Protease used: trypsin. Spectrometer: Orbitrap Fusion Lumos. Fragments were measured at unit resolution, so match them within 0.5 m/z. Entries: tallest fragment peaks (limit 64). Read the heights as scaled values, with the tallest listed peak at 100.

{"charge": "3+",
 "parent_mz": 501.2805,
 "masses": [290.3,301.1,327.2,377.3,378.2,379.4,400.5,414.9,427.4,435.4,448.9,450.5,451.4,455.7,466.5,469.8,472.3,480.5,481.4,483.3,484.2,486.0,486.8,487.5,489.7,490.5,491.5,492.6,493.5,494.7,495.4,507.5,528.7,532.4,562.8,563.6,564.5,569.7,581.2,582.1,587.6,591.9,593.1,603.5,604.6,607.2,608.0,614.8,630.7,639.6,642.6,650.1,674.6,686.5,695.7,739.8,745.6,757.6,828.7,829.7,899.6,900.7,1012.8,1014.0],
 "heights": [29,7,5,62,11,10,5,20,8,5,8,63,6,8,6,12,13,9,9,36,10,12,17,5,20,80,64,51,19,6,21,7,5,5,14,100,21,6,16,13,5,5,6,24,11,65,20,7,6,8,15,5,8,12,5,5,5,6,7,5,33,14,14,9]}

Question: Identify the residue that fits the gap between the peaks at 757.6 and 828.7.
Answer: The gap is 71.1, which matches alanine (A), residue mass 71.0.

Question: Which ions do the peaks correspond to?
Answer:
290.3 → y2
377.3 → y3
378.2 → y3+i
414.9 → b9(2+)
450.5 → b10(2+)
490.5 → y4
495.4 → precursor-H2O(3+)
563.6 → b12(2+)
587.6 → b6
603.5 → y5
604.6 → y5+i
607.2 → b13(2+)
642.6 → y13-H2O(2+)
674.6 → y6
686.5 → b7
745.6 → y7
757.6 → b8
828.7 → b9
899.6 → b10
900.7 → b10+i
1012.8 → b11
1014.0 → b11+i

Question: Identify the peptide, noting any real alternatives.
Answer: ISDSALVAAALLSDR
Confidence: high

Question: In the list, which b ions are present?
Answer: b6, b7, b8, b9, b10, b11, b12 and b13.